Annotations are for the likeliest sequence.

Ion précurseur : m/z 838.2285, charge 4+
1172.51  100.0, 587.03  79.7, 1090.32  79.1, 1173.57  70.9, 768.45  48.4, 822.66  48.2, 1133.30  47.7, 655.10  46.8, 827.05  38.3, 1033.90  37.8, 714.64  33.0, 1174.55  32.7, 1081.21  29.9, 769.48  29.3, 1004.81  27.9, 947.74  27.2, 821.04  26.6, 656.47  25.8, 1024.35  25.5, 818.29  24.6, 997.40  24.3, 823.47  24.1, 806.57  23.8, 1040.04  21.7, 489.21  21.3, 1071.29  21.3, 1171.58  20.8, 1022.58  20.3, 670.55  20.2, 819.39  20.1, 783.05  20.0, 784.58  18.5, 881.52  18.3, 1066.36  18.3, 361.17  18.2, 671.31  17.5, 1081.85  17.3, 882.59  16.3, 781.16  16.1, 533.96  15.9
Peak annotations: 361.17 y3+; 533.96 b9++; 587.03 y10++; 768.45 b6+; 769.48 b6+ iso1; 781.16 y19+++; 881.52 b7+ or b13++; 997.40 b24+++ or y26-H2O+++; 1024.35 b16-H2O++; 1171.58 y19++; 1172.51 y10+; 1173.57 y10+ iso1
Candidates:
1. (+229.16)-LGAALILQGQIK(+229.16)PTTTIPELYGHDGER [high, 90%]
Mods: a TMT 6/10/11-plex tag on the N-terminus and a TMT 6/10/11-plex tag on K12 | Bond coverage: 5 of 26 | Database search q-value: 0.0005 | Protein: Clu domain-containing protein (PAPYR_4620, A0ABQ8UJD3) | Protein positions: 1275-1301 | Taxon: Paratrimastix pyriformis | Precursor neutral mass: 3348.885 Da | Order not fixed by the main ion series: L1-I6, L7-Q8, Q10-I17, P18-D24, G25-R27

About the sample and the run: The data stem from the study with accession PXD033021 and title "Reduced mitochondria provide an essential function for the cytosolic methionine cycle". The sample was prepared from Paratrimastix pyriformis. Protein cleavage by trypsin. The fragmentation method was CID, and the measurements were made on Orbitrap Fusion. Low-resolution MS/MS; allow 0.5 m/z on fragment masses.